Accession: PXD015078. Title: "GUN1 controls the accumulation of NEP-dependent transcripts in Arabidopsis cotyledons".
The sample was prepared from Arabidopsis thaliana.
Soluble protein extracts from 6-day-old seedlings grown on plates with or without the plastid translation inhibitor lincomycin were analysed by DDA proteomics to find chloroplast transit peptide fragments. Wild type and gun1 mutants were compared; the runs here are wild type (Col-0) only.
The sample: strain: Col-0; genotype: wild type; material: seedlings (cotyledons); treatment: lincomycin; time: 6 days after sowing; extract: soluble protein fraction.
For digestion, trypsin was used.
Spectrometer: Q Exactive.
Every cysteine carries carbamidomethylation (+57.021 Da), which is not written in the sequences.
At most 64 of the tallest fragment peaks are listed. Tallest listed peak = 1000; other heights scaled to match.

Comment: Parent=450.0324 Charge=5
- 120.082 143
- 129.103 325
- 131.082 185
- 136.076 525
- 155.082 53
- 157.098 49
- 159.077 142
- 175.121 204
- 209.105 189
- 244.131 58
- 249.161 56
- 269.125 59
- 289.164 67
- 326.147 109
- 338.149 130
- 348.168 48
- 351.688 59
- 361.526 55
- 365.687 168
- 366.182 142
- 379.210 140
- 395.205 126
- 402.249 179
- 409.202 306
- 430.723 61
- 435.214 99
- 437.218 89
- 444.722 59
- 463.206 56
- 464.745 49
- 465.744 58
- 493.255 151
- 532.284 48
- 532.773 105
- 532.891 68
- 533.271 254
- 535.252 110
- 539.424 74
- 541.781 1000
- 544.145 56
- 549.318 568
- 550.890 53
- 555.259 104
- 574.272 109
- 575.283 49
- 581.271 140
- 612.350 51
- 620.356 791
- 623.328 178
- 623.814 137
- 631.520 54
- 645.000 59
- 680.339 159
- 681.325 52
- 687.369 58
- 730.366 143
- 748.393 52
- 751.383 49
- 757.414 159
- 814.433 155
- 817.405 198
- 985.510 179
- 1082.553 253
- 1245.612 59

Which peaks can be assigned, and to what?
120.08 = immonium F | 129.10 = internal GV-CO | 131.08 = a_2 | 136.08 = immonium Y | 155.08 = internal PG | 157.10 = internal GV | 159.08 = b_2 | 175.12 = y_1 | 209.11 = internal AH | 244.13 = internal SGV | 269.13 = internal PGN | 289.16 = y_2 | 326.15 = internal PGNG | 338.15 = internal AHE | 348.17 = internal HEV-H2O | 361.53 = y_10^3 | 366.18 = internal HEV | 379.21 = y_6^2 | 402.25 = y_3 | 437.22 = internal VAHE | 444.72 = b_9^2 | 463.21 = internal PGNGH | 464.75 = y_8^2 | 493.26 = y_9^2 | 532.28 = y_14^3 | 533.27 = y_10-NH3^2 | 541.78 = y_10^2 | 549.32 = y_4 | 620.36 = y_5 | 748.39 = y_13^2 | 751.38 = b_8 | 757.41 = y_6 | 814.43 = y_7 | 985.51 = y_9 | 1082.55 = y_10 | 1245.61 = y_11

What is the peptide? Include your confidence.
ASGVAHEVHIYPGNGHAFLNR [0.99]

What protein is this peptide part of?
Alpha/beta-Hydrolases superfamily protein (At2g32520, A0A1P8AZN3), residues 260 to 280; the same sequence is also encoded elsewhere (other genes: 3).

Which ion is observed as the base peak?
The signal at m/z 541.781 is annotated y_10^2: the last 10 residues (PGNGHAFLNR), charge 2+.